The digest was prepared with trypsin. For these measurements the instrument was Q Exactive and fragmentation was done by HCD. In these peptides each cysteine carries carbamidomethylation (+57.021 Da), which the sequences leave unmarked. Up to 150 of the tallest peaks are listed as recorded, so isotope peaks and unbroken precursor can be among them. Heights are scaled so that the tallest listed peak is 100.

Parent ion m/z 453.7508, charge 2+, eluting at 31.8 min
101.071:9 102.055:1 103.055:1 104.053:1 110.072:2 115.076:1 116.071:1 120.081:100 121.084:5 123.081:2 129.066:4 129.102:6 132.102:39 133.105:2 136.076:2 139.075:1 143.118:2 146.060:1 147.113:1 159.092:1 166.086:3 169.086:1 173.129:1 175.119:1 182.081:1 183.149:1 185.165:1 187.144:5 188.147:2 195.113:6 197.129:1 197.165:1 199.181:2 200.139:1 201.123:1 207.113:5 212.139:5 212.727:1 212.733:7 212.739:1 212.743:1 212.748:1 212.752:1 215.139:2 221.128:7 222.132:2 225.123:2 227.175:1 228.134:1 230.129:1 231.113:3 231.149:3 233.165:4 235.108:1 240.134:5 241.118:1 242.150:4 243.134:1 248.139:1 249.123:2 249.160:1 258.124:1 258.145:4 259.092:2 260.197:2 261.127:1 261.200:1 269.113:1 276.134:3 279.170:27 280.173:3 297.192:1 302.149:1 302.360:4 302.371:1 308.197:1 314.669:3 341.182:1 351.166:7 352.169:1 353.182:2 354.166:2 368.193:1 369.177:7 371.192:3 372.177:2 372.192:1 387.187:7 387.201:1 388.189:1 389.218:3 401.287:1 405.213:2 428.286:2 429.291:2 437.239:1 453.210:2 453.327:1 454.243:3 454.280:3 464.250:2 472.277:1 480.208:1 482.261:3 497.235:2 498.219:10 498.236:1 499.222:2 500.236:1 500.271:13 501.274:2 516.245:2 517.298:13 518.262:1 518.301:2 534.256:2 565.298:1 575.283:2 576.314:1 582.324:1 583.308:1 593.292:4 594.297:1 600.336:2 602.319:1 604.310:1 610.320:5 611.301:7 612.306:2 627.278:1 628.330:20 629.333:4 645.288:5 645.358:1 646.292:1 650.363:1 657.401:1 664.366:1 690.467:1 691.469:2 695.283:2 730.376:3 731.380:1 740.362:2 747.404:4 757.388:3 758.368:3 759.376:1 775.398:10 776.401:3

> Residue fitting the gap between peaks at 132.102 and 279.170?
The two peaks differ by 147.068; this matches phenylalanine (F), residue mass 147.068.

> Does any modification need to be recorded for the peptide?
Modifications to report: none.

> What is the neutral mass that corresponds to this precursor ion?
A neutral mass of 905.487 Da follows from (m/z − 1.00728) × 2.

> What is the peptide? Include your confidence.
KEELQFL
Confidence in the match: 95%

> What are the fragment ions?
y1	132.102
y2	279.170
b2	258.145
b3	387.187
b4	500.271
b5	628.330
b5 2+	314.669
b6	775.398
y3-H2O	389.218
b2-H2O	240.134
b2-NH3	241.118
b3-H2O	369.177
b4-H2O	482.261
b5-H2O	610.320
b5-NH3	611.301
b6-H2O	757.388
b6-NH3	758.368
a4	472.277
a5	600.336
a6	747.404
int(EL-CO)	215.139
int(EL-H2O)	225.123
int(LQ)	242.150
int(EL)	243.134
int(QF-CO)	248.139
int(EE)	259.092
int(QF)	276.134
int(ELQ-H2O)	353.182
int(EEL-H2O)	354.166
int(ELQ)	371.192
int(EEL)	372.177
int(EELQ)	500.236
int(ELQF)	518.262
Imm-Q	101.071
Imm-E	102.055
Imm-F	120.081
Imm-F iso1	121.084
y1 iso1	133.105
y2 iso1	280.173
int(ELQ) iso1	372.192
b3 iso1	388.189
b4 iso1	501.274
b5-NH3 iso1	612.306
b5 iso1	629.333
b6-NH3 iso1	759.376
b6 iso1	776.401

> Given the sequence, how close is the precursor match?
From the calculated m/z, 453.7502, an error of +1.3 ppm follows.